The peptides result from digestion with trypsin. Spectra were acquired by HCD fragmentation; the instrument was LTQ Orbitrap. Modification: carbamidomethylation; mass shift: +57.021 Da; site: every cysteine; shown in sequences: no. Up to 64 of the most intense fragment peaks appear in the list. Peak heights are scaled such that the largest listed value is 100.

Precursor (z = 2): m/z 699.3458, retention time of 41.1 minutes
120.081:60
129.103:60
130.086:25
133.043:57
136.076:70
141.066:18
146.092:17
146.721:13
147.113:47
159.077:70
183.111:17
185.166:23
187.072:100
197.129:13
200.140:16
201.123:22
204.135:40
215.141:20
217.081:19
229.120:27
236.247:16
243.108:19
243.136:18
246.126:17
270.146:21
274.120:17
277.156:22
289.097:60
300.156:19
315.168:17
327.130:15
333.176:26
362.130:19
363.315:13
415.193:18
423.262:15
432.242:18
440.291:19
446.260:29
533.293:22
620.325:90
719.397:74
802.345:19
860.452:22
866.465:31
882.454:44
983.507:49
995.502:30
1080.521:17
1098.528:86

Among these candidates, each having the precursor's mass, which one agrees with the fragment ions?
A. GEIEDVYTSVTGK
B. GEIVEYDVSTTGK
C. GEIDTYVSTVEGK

C
Match counts for b and y ions: 5 for A, 5 for B and 12 for C.

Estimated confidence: secure
Assignments: 147.11 [y1] | 204.14 [y2] | 333.18 [y3] | 432.24 [y4] | 533.29 [y5] | 620.33 [y6] | 719.40 [y7] | 882.45 [y8] | 983.51 [y9] | 1098.53 [y10] | 187.07 [b2] | 300.16 [b3] | 129.10 [y1-H2O] | 130.09 [y1-NH3] | 315.17 [y3-H2O] | 1080.52 [y10-H2O] | 159.08 [a2] | 183.11 [TV-H2O internal] | 201.12 [TV internal] | 215.14 [EI-CO internal] | 217.08 [DT internal] | 229.12 [ID internal] | 243.14 [EI internal] | 136.08 [immonium Y]